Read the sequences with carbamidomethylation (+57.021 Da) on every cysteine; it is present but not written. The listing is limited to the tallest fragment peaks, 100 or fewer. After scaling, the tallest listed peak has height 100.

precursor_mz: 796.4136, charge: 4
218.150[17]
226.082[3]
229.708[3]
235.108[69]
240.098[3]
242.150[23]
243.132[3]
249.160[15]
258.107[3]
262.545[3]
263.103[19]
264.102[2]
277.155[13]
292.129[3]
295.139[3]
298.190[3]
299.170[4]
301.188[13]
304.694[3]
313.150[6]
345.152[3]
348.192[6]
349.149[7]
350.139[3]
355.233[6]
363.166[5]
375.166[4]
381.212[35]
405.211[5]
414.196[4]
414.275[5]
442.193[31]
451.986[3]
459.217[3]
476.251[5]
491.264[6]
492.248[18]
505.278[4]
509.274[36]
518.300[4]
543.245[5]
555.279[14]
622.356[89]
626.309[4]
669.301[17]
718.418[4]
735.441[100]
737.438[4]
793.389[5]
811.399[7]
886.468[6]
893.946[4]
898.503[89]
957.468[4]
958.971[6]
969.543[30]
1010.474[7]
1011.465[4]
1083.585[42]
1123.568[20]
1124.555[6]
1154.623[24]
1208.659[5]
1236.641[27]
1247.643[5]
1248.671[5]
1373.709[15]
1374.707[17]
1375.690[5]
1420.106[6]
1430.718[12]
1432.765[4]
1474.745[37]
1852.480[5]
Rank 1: DFSYRPPFIIHTPSQELANAYLLQYAK
Posterior probability: 0.99
PTMs: none
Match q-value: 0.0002
Stretches of unproven order: D1-F2, Y4-R5, P6-F8, P13-Q15, E16-L17, A26-K27
Annotation: 218.15: y2; 235.11: a2; 240.10: int QE-18; 242.15: int LQ; 243.13: int EL; 249.16: int YL-28; 258.11: int QE; 263.10: b2; 264.10: b2 isotope; 277.16: int YL; 292.13: int QY; 295.14: int PSQ-18; 299.17: int LAN; 313.15: int PSQ; 348.19: int AYL; 349.15: int NAY; 350.14: b3; 355.23: int LLQ; 363.17: int QYA; 375.17: b6-17^2; 381.21: y3; 405.21: int LQY; 414.20: int TPSQ; 442.19: int PSQE; 476.25: int LQYA; 491.26: y4-18; 509.27: y4; 518.30: int YLLQ; 555.28: int PSQEL; 622.36: y5; 626.31: int PSQELA; 669.30: b5; 718.42: y6-17; 735.44: y6; 893.95: b15^2; 898.50: y7; 969.54: y8; 1010.47: b8; 1011.47: b8 isotope; 1083.59: y9; 1123.57: b9; 1124.56: b9 isotope; 1154.62: y10; 1208.66: a10; 1236.64: b10; 1248.67: y22-18^2; 1373.71: b11; 1374.71: b11 isotope; 1375.69: b11 2nd isotope; 1474.75: b12

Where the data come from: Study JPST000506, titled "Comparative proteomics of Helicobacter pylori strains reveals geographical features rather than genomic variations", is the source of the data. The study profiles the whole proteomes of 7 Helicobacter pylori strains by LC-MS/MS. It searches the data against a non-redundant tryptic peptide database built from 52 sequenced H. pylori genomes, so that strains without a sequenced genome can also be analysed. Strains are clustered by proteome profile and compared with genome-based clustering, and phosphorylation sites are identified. Experimental condition: organism: Helicobacter pylori. Digestion was done with trypsin.